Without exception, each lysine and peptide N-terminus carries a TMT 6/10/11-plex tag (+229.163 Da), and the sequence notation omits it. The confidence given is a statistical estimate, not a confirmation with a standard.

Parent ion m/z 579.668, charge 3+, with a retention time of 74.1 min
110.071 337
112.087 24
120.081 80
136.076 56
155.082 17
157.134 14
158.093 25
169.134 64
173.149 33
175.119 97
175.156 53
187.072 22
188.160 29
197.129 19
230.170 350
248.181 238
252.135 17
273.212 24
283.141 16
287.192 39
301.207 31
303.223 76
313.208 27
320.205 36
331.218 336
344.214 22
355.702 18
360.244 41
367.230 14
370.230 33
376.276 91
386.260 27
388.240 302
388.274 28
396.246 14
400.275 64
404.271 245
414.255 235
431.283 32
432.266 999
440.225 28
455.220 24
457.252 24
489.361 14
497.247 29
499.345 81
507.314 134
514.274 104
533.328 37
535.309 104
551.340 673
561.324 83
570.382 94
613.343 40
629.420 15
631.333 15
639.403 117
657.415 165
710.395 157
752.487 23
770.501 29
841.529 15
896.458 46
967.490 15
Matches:
1. AVVASLAGEPVGPGQR | confident, 99%
Chemical formula: C73[13C]4H130N21[15N]O23
Share of listed intensity explained: 26%
Bond coverage: 12 of 15
Observed mass: 1735.982 Da
Peak identities:
- y1, 175.12
- y4, 457.25
- y5, 514.27
- y6, 613.34
- y7, 710.40
- y7^2, 355.70
- y9, 896.46
- y10, 967.49
- b1, 301.21
- b2, 400.28
- b3, 499.35
- b4, 570.38
- b5, 657.42
- b6, 770.50
- b7, 841.53
- y1-NH3, 158.09
- y4-NH3, 440.23
- y5-NH3, 497.25
- b5-H2O, 639.40
- b6-H2O, 752.49
- a1, 273.21
- a5, 629.42
- immonium R-NH3, 112.09
- tag ion, 230.17

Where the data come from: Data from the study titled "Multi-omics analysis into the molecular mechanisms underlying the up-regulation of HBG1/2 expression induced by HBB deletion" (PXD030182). Origin (species): Homo sapiens. Recorded for this sample: strain: HUDEP2; material: cells; mixed conditions: wild type and HBB knockout. Digestion protease: trypsin. Fragmentation: HCD; instrument: LTQ Orbitrap.